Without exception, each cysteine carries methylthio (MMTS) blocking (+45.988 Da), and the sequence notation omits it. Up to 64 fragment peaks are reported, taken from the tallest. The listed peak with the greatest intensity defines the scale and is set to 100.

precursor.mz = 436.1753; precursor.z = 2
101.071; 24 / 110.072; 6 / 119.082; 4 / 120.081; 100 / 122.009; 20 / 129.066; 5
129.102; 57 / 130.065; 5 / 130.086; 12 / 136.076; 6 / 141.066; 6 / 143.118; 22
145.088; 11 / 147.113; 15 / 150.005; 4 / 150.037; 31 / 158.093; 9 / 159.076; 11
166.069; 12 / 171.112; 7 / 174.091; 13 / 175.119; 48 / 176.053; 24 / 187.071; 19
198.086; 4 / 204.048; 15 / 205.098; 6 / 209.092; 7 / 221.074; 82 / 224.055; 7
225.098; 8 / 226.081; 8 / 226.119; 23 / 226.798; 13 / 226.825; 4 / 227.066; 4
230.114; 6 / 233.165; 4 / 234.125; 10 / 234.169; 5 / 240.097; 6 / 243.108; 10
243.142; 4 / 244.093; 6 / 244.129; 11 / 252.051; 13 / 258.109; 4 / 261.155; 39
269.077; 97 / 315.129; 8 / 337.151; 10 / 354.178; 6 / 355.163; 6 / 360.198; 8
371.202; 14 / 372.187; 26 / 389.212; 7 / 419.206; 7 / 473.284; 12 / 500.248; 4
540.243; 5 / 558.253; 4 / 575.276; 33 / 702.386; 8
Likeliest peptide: CFGEQNK, 95%
Chemical formula: C35H54N10O12S2; Mass error: -0.4 ppm; Intensity explained: 46%; Cleavages seen: 4 of 6; Protein's organism: Homo sapiens; Neutral mass: 870.336 Da
Fragment ions:
* 101.07 = imm. Q
* 120.08 = imm. F
* 122.01 = a1
* 129.10 = y1-H2O
* 130.09 = y1-NH3
* 147.11 = y1
* 244.13 = y2-NH3
* 261.16 = y2
* 269.08 = a2
* 315.13 = int. GEQ
* 371.20 = y3-H2O
* 372.19 = y3-NH3
* 389.21 = y3
* 500.25 = y4-H2O
* 558.25 = y5-NH3
* 575.28 = y5

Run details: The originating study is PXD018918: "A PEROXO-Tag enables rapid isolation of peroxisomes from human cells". Origin (species): Homo sapiens. The study introduces a peroxisome-targeted 3XHA epitope tag (PEROXO-Tag) and an anti-HA immunoprecipitation workflow for rapid isolation of peroxisomes from HEK293T cells, characterised by proteomics. Conditions of this sample: strain: HEK293T; material: whole-cell lysate; extract: none (whole-cell digest); pool: Control-PEROXO and HA-PEROXO cells combined, high pH fractionated. Digestion enzyme: trypsin. Spectrometer: Q Exactive HF-X.